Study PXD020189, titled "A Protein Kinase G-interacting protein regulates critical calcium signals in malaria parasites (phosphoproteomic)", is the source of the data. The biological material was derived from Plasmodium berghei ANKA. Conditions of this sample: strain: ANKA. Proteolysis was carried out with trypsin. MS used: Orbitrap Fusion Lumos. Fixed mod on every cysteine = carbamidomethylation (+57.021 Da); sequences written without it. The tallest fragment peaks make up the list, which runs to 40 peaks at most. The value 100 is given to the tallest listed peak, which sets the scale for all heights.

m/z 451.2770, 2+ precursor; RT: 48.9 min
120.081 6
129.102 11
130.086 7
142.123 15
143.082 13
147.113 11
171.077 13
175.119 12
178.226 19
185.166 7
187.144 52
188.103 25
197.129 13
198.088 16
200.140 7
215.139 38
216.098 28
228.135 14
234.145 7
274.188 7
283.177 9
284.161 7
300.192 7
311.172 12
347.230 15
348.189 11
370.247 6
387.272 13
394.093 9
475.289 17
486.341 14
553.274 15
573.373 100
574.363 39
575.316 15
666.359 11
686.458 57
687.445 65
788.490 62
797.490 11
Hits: {"NTISVLVR": 0.99}
Chemical formula: C39H72N12O12
Monoisotopic mass: 900.5393 Da
Matched intensity: 36%
Backbone bonds with an ion: 6 of 7
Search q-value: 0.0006
Species: Plasmodium berghei
Peak annotations:
m/z 175.119: y1
m/z 274.188: y2
m/z 387.272: y3
m/z 486.341: y4
m/z 573.373: y5
m/z 686.458: y6
m/z 216.098: b2
m/z 370.247: y3-NH3
m/z 198.088: b2-H2O
m/z 311.172: b3-H2O
m/z 188.103: a2
m/z 300.192: int ISV
Probable co-eluting peptide: ITIVQSLK (2+), giving y1 147.113, b2 215.139, y3 347.230, y4 475.289, y6 687.445, y7 788.490